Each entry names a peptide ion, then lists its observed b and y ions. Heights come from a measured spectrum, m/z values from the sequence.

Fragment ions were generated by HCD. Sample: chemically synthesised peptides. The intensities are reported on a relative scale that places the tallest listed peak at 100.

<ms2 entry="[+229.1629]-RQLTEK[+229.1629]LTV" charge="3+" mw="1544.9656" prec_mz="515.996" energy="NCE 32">
<m_z>118.086 193.639 219.134 257.669 314.211 364.734 386.271 429.256 460.287 607.885 664.427 689.476 818.518</m_z>
<intensity>40 20 100 40 20 40 20 80 40 60 40 40 20</intensity>
<annotation>"y1" "b1²⁺" "y2" "b2²⁺" "b3²⁺" "b4²⁺" "b1" "b5²⁺" "y6²⁺" "b6²⁺" "b7²⁺" "y4" "y5"</annotation>
</ms2>

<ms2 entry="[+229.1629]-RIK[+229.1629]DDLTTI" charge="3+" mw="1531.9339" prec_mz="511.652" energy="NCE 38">
<m_z>132.102 193.639 233.150 386.271 428.810 447.281 486.324 543.837 600.379 650.903 701.427</m_z>
<intensity>31 6 43 3 3 20 37 100 23 23 9</intensity>
<annotation>"y1" "b1²⁺" "y2" "b1" "b3²⁺" "y4" "b4²⁺" "b5²⁺" "b6²⁺" "b7²⁺" "b8²⁺"</annotation>
</ms2>

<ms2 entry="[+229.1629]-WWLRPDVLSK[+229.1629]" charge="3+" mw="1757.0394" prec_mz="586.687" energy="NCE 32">
<m_z>376.276 416.250 436.261 444.274 463.308 522.324 542.300 576.392 578.866 591.835 602.329 648.377 671.906 675.460 691.893 715.413 790.487 887.540</m_z>
<intensity>8 7 25 3 21 1 100 18 3 8 8 4 14 48 3 6 2 19</intensity>
<annotation>"y1" "b1" "b4²⁺" "y6²⁺" "y2" "y7²⁺" "b6²⁺" "y3" "y8²⁺" "b7²⁺" "b2" "b8²⁺" "y9²⁺" "y4" "b9²⁺" "b3" "y5" "y6"</annotation>
</ms2>

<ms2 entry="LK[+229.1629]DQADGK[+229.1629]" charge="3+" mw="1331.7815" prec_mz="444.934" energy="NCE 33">
<m_z>236.178 274.666 293.692 357.721 376.276 393.240 433.297 471.349 548.324 586.376 610.356 619.361 714.435 747.420</m_z>
<intensity>3 5 11 3 15 5 82 53 100 25 7 49 5 3</intensity>
<annotation>"b2²⁺" "y3²⁺" "b3²⁺" "b4²⁺" "y1" "b5²⁺" "y2" "b2" "y3" "b3" "y7²⁺" "y4" "b4" "y5"</annotation>
</ms2>